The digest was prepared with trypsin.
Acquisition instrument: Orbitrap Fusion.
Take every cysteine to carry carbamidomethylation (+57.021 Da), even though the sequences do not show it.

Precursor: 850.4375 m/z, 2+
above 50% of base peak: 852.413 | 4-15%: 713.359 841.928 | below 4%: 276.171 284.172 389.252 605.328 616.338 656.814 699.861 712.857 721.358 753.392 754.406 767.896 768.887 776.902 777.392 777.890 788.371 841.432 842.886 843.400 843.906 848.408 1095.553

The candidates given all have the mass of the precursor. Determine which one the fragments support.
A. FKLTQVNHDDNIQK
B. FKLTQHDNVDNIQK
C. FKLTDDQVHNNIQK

Chosen: C (FKLTDDQVHNNIQK). Match counts for b and y ions: 7 for A, 7 for B and 12 for C.

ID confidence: secure
Peak labels: {"616.34": "y5", "753.39": "y6", "1095.55": "y9", "712.86": "y12++", "776.90": "y13++", "276.17": "b2", "389.25": "b3", "605.33": "b5", "848.41": "b7", "656.81": "b11++", "713.36": "b12++", "777.39": "b13++", "767.90": "y13-H2O++", "841.43": "precursor-H2O++", "841.93": "precursor-NH3++", "777.89": "b13++ 13C"}